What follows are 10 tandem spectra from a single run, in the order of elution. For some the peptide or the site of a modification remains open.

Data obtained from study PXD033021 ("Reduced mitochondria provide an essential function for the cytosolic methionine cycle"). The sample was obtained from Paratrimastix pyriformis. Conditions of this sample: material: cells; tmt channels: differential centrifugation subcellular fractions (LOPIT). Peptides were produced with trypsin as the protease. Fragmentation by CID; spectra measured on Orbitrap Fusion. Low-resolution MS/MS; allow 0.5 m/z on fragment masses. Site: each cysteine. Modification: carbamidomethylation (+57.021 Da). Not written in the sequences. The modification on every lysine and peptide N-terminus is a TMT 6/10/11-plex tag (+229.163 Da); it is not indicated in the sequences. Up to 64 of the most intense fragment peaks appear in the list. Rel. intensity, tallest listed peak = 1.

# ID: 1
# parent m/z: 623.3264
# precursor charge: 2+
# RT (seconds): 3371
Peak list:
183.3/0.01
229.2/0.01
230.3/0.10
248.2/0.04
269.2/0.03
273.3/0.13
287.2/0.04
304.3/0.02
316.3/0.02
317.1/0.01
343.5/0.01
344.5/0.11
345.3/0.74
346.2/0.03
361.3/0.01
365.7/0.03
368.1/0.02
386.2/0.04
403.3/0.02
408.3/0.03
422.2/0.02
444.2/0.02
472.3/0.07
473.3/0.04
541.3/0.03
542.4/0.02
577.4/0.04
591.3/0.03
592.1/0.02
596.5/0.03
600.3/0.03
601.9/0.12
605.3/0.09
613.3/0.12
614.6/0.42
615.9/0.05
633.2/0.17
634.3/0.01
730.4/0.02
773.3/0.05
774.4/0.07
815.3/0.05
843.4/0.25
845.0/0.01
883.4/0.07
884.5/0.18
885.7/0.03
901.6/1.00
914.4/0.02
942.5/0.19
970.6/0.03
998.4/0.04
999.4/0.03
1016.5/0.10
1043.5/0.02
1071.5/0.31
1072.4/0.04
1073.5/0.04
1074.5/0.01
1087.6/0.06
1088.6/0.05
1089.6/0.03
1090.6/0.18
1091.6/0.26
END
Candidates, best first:
1. N[Deamidated]QCPIVER | very strong, 99%
Observed mass: 1244.638 Da | Residues whose order the peaks leave open: none
Ions assigned: [(901.6, "y7+"), (345.3, "b1+"), (614.6, "prec-H2O++"), (1071.5, "b7+"), (843.4, "b5+"), (942.5, "b6+"), (884.5, "y7-NH3+"), (633.2, "b3+"), (613.3, "y5+"), (605.3, "a3+"), (883.4, "y7-H2O+"), (773.3, "y6+"), (1072.4, "b7+ isotope"), (287.2, "y2-NH3+"), (386.2, "y3-NH3+"), (596.5, "y5-NH3+"), (403.3, "y3+"), (1043.5, "a7+"), (914.4, "a6+"), (730.4, "b4+"), (634.3, "b3+ isotope")]

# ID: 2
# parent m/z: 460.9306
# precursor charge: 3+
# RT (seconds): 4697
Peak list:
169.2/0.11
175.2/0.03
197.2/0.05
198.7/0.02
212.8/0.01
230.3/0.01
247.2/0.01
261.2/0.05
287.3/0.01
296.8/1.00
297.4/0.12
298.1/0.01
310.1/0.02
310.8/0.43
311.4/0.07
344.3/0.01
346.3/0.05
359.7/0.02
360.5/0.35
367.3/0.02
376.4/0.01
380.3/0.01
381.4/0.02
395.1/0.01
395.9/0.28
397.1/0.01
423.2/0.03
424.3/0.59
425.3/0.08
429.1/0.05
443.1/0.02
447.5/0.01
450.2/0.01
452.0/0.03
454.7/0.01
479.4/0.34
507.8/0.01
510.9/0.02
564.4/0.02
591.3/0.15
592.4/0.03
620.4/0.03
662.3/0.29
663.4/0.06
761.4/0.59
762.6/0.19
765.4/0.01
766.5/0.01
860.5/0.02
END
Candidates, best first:
1. GHPVVAMVWR | very strong, 99%
Observed mass: 1379.770 Da | Residues whose order the peaks leave open: G1-H2, M7-V8
Ions assigned: [(761.4, "y6+"), (424.3, "b2+"), (310.8, "b4++"), (360.5, "b5++"), (479.4, "y8++"), (662.3, "y5+"), (395.9, "b6++"), (591.3, "y4+"), (425.3, "b2+ isotope"), (663.4, "y5+ isotope"), (261.2, "b3++"), (620.4, "b4+"), (175.2, "y1+"), (381.4, "y6++"), (510.9, "b8++"), (860.5, "y7+")]

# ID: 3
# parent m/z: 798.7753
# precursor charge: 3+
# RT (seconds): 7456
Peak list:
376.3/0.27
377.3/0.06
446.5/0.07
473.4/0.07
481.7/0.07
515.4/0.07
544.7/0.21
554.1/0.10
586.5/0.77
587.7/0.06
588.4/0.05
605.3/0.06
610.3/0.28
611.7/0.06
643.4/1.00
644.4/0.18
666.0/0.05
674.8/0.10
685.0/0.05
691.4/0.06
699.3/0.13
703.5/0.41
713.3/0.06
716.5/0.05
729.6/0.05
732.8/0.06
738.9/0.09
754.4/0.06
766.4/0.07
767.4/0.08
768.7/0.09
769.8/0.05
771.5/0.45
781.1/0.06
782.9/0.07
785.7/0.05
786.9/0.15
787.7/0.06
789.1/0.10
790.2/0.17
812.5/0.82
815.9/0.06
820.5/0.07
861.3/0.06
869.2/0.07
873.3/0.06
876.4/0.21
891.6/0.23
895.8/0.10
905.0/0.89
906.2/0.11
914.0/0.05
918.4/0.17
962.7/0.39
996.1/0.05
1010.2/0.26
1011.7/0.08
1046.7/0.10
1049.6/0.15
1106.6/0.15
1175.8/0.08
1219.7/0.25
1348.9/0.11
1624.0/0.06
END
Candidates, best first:
1. VFENTAASGIEQFQGPIK | very strong, 99%
Observed mass: 2393.304 Da | Residues whose order the peaks leave open: V1-E3, N4-T5, P16-I17
Ions assigned: [(643.4, "y4+"), (905.0, "b15++"), (812.5, "b13++"), (586.5, "y3+"), (771.5, "y5+"), (962.7, "b7+"), (610.3, "b10++"), (376.3, "y1+"), (1010.2, "b17++"), (1219.7, "b10+"), (891.6, "b6+"), (544.7, "b9-H2O++"), (876.4, "b14++"), (644.4, "y4+ isotope"), (1049.6, "b8+"), (1106.6, "b9+"), (674.8, "b11++"), (895.8, "y15++ or b15-H2O++"), (554.1, "b9++"), (1046.7, "y7+"), (738.9, "b12++"), (1175.8, "y8+"), (820.5, "b5+"), (691.4, "a4+"), (605.3, "b3+"), (377.3, "y1+ isotope"), (754.4, "y5-NH3+"), (666.0, "b11-H2O++")]

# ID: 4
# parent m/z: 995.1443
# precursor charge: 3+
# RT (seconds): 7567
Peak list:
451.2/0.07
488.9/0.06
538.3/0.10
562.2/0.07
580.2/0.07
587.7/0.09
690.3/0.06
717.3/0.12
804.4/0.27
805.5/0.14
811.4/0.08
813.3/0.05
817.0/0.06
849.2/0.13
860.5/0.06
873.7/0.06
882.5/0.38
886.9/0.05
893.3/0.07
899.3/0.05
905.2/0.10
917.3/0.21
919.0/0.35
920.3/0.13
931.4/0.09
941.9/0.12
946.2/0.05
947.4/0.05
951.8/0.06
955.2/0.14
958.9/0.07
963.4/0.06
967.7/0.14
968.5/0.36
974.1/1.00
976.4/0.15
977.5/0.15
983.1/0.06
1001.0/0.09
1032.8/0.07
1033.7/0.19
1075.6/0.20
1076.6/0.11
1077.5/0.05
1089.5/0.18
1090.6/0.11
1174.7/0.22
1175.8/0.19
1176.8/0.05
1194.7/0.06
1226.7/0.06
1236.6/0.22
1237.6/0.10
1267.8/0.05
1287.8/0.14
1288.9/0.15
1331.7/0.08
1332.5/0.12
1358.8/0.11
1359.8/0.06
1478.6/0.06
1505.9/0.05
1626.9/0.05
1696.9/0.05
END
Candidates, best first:
1. FNAQN[Deamidated]NGVVLAM[Oxidation]NQFGDLSHEEFR | weak, 50%
2. FNAQNN[Deamidated]GVVLAM[Oxidation]NQFGDLSHEEFR | very weak, 35%
Observed mass: 2982.411 Da
Ions assigned, assuming the first: [(804.4, "y6+"), (1236.6, "y10+"), (1174.7, "b9+"), (917.3, "y7+"), (1075.6, "b8+"), (1175.8, "b9+ isotope"), (1089.5, "y9+"), (976.4, "b7+ or b16++"), (1287.8, "b10+"), (967.7, "b16-H2O++"), (955.2, "y16++"), (849.2, "y14++"), (717.3, "y5+"), (1076.6, "b8+ isotope"), (1358.8, "b11+"), (538.3, "b8++"), (905.2, "y15++"), (1237.6, "y10+ isotope"), (1331.7, "b22++"), (580.2, "y4+"), (451.2, "y3+"), (1359.8, "b11+ isotope"), (1478.6, "y12+"), (690.3, "b4+"), (1696.9, "y14+"), (1505.9, "b12+"), (899.3, "y7-H2O+"), (813.3, "y13++")]

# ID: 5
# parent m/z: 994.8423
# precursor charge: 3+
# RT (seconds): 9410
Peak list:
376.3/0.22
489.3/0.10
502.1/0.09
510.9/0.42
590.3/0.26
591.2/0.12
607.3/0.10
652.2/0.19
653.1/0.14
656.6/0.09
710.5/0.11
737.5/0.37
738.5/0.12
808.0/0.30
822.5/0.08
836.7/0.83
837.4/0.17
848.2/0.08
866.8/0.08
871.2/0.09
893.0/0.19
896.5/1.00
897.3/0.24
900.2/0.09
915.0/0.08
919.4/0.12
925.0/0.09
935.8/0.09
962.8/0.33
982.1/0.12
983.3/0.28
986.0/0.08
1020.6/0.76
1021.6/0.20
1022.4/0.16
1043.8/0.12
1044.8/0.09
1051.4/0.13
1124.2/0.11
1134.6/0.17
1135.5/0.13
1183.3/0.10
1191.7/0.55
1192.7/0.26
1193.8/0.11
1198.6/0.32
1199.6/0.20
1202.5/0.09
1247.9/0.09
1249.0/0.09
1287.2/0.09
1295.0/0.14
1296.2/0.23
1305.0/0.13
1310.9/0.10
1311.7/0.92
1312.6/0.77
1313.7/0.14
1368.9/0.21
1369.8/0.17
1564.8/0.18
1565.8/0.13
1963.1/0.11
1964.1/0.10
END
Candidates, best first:
1. MMN[Deamidated]NTNDFIGPVNLGNPGEFTIK | moderate, 75%
2. MMNN[Deamidated]TNDFIGPVNLGNPGEFTIK | very weak, 15%
Observed mass: 2981.505 Da
Ions assigned, assuming the first: [(896.5, "b14++"), (1311.7, "b9+ or y22++"), (836.7, "y14++"), (1020.6, "y7+"), (1191.7, "y9+"), (510.9, "y7++"), (737.5, "y4+"), (1198.6, "b8+"), (808.0, "y13++"), (1192.7, "y9+ isotope"), (590.3, "b3-NH3+"), (376.3, "y1+"), (1199.6, "b8+ isotope"), (1021.6, "y7+ isotope"), (893.0, "y15++"), (1564.8, "b12+"), (1134.6, "y8+"), (1565.8, "b12+ isotope"), (1135.5, "y8+ isotope"), (1051.4, "b7+"), (591.2, "b3-NH3+ isotope"), (919.4, "b6-NH3+"), (982.1, "b16++"), (738.5, "y4+ isotope"), (1963.1, "b16+"), (1964.1, "b16+ isotope"), (607.3, "b3+"), (489.3, "y2+"), (1247.9, "b21++"), (925.0, "b15++"), (822.5, "b5+")]

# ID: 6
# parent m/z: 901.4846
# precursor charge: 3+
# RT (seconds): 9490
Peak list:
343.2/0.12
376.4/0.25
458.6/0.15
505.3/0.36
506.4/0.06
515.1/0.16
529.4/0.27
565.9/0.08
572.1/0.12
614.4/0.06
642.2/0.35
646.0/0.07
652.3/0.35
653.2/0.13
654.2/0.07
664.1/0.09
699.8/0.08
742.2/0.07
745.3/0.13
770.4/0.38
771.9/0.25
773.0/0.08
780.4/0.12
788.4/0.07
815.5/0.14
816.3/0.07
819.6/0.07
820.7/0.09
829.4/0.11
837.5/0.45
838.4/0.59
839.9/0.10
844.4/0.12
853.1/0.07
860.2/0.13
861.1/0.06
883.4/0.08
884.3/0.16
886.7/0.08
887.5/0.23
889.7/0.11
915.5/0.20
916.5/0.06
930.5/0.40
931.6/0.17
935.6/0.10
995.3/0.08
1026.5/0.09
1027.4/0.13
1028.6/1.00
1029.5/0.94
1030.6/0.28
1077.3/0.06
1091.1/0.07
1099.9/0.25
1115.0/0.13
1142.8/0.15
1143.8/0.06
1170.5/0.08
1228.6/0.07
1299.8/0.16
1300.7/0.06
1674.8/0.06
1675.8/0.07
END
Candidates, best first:
1. GLDQ[Deamidated]SIALPQGSYIVDYFEK | weak, 60%
2. GLDQSIALPQ[Deamidated]GSYIVDYFEK | very weak, 25%
Observed mass: 2701.432 Da
Ions assigned, assuming the first: [(1028.6, "b8+"), (1029.5, "y6+"), (838.4, "y12++"), (837.5, "b14++"), (930.5, "y5+"), (505.3, "y2+"), (652.3, "y3+"), (1030.6, "y6+ isotope"), (376.4, "y1+"), (1099.9, "b18++"), (771.9, "b13-H2O++"), (915.5, "b7+"), (931.6, "y5+ isotope"), (1142.8, "y7+"), (815.5, "y4+"), (653.2, "y3+ isotope"), (572.1, "y7++"), (844.4, "b6+"), (935.6, "b16-H2O++"), (699.8, "b12++"), (816.3, "y4+ isotope"), (1675.8, "y12+ isotope"), (1143.8, "y7+ isotope"), (1674.8, "y12+"), (506.4, "y2+ isotope"), (916.5, "b7+ isotope")]

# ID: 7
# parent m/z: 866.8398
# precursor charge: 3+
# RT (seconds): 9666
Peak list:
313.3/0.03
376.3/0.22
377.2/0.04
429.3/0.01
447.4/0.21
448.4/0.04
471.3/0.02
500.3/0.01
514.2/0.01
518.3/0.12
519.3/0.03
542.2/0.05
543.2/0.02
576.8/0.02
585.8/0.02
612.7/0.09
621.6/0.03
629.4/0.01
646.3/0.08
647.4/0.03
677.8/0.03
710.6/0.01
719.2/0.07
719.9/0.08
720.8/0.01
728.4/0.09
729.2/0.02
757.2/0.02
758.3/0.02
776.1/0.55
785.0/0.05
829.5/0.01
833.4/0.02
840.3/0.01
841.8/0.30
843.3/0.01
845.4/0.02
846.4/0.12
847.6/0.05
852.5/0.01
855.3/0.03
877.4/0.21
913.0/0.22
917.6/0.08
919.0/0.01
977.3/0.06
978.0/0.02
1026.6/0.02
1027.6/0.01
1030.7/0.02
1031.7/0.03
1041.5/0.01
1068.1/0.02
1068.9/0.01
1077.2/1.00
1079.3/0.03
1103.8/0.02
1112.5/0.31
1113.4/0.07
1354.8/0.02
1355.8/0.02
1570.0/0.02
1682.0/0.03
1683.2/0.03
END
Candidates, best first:
1. QIAWINAGSALTLIAAEQAAK | very strong, 99%
Observed mass: 2597.498 Da | Residues whose order the peaks leave open: Q1-I2, W4-A7, G8-S9, T12-L13
Ions assigned: [(776.1, "b13-H2O++"), (1112.5, "b20++"), (841.8, "b14++"), (376.3, "y1+"), (913.0, "b16++"), (877.4, "b15++"), (447.4, "y2+"), (518.3, "y3+"), (846.4, "y6+"), (728.4, "b4+ or b12++"), (612.7, "b10-H2O++ or b10-NH3++"), (917.6, "y7+"), (646.3, "y4+"), (977.3, "b17++"), (847.6, "y6+ isotope"), (542.2, "b3+"), (785.0, "b13++"), (377.2, "y1+ isotope"), (448.4, "y2+ isotope"), (519.3, "y3+ isotope"), (647.4, "y4+ isotope"), (677.8, "b11++"), (1683.2, "b14+ isotope"), (1682.0, "b14+"), (621.6, "b10++"), (1030.7, "y8+"), (1354.8, "b11+"), (585.8, "b9++"), (1026.6, "b7+"), (471.3, "b2+"), (1355.8, "b11+ isotope"), (543.2, "b3+ isotope"), (1027.6, "b7+ isotope")]

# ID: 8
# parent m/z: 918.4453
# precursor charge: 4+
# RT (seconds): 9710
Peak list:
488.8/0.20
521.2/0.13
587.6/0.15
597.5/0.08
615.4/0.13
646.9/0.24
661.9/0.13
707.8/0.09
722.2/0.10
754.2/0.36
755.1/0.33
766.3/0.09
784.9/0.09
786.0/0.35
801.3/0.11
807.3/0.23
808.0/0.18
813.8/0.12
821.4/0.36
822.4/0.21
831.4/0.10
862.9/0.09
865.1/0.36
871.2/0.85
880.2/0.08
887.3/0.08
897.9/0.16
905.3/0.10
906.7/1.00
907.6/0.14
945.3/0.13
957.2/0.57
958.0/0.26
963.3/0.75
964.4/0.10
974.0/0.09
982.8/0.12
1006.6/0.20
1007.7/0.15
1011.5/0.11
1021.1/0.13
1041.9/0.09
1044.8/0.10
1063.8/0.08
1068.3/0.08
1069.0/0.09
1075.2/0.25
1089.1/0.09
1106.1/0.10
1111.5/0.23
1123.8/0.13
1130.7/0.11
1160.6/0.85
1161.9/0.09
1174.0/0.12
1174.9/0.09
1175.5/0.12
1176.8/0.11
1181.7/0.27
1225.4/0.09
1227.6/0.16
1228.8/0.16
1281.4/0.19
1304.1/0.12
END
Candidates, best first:
1. EFVDAQGANM[Oxidation]DYAVAIDPSGELNANYFQAFR at M+2 | weak, 55%
Observed mass: 3669.752 Da (M+2 peak)
Ions assigned: [(957.2, "y17++"), (865.1, "y15++"), (1006.6, "y18++"), (945.3, "y7+"), (1123.8, "y20++"), (521.2, "y4+"), (1130.7, "y9+"), (831.4, "y6+"), (1041.9, "y19++")]

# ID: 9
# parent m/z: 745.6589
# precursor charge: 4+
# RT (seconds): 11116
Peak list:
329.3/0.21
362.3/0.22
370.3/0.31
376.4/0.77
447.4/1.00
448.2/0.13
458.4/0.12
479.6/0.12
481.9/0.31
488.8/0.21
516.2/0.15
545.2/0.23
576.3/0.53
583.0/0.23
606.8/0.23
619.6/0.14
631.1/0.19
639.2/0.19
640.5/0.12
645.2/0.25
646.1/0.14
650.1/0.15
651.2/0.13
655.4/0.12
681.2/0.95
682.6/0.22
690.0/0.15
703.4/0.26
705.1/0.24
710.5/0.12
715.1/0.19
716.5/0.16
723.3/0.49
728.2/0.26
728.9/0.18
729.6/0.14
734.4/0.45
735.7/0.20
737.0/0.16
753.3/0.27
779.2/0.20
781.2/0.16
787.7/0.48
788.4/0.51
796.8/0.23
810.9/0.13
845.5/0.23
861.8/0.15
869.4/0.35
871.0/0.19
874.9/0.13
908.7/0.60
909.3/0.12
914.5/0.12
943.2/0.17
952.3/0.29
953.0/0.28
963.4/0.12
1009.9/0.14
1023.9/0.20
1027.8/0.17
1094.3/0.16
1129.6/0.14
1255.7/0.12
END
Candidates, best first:
1. VPASAYSAIEAALTQLSDPAAFQ[Deamidated]AK | very strong, 98%
Observed mass: 2978.606 Da | Residues whose order the peaks leave open: P2-A5, Y6-A12, L13-T14, Q15-L16, P19-A21
Ions assigned: [(447.4, "y2+"), (681.2, "b12++"), (376.4, "y1+"), (908.7, "b16++"), (576.3, "y3+"), (788.4, "b14++"), (723.3, "y4+"), (481.9, "y7++"), (952.3, "b17++"), (703.4, "y11++"), (583.0, "y9++"), (362.3, "y4++"), (329.3, "b1+"), (943.2, "b17-H2O++"), (1009.9, "b18++"), (448.2, "y2+ isotope"), (810.9, "y13++"), (655.4, "b5+")]

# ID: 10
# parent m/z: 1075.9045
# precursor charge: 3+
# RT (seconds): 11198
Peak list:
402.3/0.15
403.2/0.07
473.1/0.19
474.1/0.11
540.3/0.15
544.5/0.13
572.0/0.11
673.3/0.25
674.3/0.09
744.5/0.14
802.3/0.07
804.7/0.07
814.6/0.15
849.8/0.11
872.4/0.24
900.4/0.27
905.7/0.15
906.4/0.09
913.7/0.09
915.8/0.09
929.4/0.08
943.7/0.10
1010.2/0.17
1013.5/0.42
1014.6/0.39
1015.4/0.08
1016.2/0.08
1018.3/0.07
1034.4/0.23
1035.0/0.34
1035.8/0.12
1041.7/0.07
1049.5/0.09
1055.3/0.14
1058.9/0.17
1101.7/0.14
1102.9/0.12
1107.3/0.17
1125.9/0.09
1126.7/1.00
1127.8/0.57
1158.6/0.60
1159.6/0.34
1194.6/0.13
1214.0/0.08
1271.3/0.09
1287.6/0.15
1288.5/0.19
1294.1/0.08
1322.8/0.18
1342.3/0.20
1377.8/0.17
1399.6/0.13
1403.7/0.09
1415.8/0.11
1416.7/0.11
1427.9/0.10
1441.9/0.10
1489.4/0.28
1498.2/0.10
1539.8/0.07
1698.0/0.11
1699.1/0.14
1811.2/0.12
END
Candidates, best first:
1. SENIAGVLLPVFEVLQEGNN[Deamidated]AQEAAGLGR | weak, 50%
2. SENIAGVLLPVFEVLQEGNNAQ[Deamidated]EAAGLGR | very weak, 25%
3. SENIAGVLLPVFEVLQEGN[Deamidated]NAQEAAGLGR | very weak, 20%
Observed mass: 3224.692 Da
Ions assigned, assuming the first: [(1126.7, "b9+"), (1158.6, "y12+"), (1127.8, "b9+ isotope"), (1013.5, "b8+"), (1035.0, "b17++"), (1159.6, "y12+ isotope"), (900.4, "b7+"), (673.3, "y7+"), (872.4, "y9+"), (473.1, "y5+"), (1322.8, "b11+"), (1107.3, "y21++"), (814.6, "y16++"), (402.3, "y4+"), (1287.6, "y13+"), (744.5, "b5+"), (849.8, "b14++"), (1698.0, "b14+"), (1498.2, "b27++"), (1403.7, "b25-H2O++"), (906.4, "b15++"), (674.3, "y7+ isotope"), (1041.7, "y20-H2O++")]